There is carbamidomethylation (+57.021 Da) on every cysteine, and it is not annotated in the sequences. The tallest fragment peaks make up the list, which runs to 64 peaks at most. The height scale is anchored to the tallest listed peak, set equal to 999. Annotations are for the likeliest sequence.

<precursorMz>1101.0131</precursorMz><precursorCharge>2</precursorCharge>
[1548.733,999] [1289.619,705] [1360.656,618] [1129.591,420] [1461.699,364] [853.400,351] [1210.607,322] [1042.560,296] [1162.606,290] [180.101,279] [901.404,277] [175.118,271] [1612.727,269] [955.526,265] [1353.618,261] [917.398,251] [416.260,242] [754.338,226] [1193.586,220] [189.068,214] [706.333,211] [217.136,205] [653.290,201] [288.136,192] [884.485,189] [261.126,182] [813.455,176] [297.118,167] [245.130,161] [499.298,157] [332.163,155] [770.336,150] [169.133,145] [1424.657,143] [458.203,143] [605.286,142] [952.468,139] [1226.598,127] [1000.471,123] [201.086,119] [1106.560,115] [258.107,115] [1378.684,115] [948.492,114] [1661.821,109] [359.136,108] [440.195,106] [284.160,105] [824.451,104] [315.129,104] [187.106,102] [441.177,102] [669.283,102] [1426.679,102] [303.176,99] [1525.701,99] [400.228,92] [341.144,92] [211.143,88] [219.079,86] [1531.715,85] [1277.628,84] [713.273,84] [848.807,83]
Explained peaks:
| m/z | ion |
|---|---|
| 175.12 | y1 +R |
| 303.18 | y3 +GA |
| 416.26 | y4 +L |
| 948.49 | y9 |
| 1106.56 | y11 +SA |
| 1193.59 | y12 +S |
| 1353.62 | y13 +C |
| 1424.66 | y14 +A |
| 1525.70 | y15 +T |
| 1612.73 | y16 +S |
| 189.07 | b2 +GM |
| 288.14 | b3 +V |
| 499.30 | y5-CH4SO |
| 813.46 | y8-CH4SO |
| 884.49 | y9-CH4SO |
| 955.53 | y10-CH4SO |
| 1042.56 | y11-CH4SO |
| 1129.59 | y12-CH4SO |
| 1289.62 | y13-CH4SO |
| 1360.66 | y14-CH4SO |
| 1461.70 | y15-CH4SO |
| 1548.73 | y16-CH4SO |
| 1661.82 | y17-CH4SO |
| 458.20 | b5-H2O |
Possible identities:
- GMVSTISTACSSAANSIM(ox)LGAR | almost certain, 99%
Mods: oxidation on M18 | Theoretical neutral mass: 2200.0286 Da | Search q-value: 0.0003 | Species: Flavobacterium johnsoniae

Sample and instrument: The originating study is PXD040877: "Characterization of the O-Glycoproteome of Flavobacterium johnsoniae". organism=Flavobacterium johnsoniae UW101. The sample: strain: UW101; material: soluble fraction; extract: SDS-PAGE gel bands, trypsin digest. Digest: trypsin. The data come from Orbitrap Fusion Lumos.